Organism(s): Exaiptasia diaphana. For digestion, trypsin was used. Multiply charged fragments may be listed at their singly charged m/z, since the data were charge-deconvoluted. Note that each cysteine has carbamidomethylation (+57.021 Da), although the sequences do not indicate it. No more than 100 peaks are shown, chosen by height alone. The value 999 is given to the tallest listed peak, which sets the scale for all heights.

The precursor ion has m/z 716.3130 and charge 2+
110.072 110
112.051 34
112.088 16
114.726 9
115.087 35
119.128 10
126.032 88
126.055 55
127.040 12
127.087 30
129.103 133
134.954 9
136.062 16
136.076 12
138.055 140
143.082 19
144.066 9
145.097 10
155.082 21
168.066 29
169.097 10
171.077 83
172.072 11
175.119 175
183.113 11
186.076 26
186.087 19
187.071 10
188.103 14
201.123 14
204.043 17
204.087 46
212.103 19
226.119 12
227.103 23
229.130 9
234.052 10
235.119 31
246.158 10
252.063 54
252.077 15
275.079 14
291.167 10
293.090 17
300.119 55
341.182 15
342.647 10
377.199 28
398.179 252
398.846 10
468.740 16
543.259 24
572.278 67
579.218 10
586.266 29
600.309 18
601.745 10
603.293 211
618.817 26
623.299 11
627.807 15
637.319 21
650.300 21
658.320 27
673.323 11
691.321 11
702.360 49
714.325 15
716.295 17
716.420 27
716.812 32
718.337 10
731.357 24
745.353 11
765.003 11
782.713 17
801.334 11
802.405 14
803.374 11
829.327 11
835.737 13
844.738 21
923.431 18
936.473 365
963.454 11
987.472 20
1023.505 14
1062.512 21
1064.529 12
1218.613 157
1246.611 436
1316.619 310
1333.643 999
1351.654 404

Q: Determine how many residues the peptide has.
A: 12 residues.

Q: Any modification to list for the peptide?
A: The answer is yes: phosphorylation on S4.

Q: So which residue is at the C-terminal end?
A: The residue is arginine (R).

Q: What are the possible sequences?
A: DRGS(+79.97)PHVPEMAR
Posterior probability: 0.99
Next best: none in contention

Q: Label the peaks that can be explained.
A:
mz,ion
175.119,y(1)
246.158,y(2)
377.199,y(3)
603.293,y(5)
702.360,y(6)
936.473,y(8)
468.740,y(8)(2+)
829.327,b(7)
229.130,y(2)-NH3
586.266,y(5)-NH3
1062.512,y(10)-H3PO4
1218.613,y(11)-H3PO4
650.300,y(11)-NH3(2+)
398.179,b(4)-H3PO4
731.357,b(7)-H3PO4
691.321,int. PHVPEM
110.072,immonium H
112.088,immonium R-NH3

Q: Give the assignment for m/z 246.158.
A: m/z 246.158 is assigned as y(2), that is, the last 2 residues (AR), charge 1+.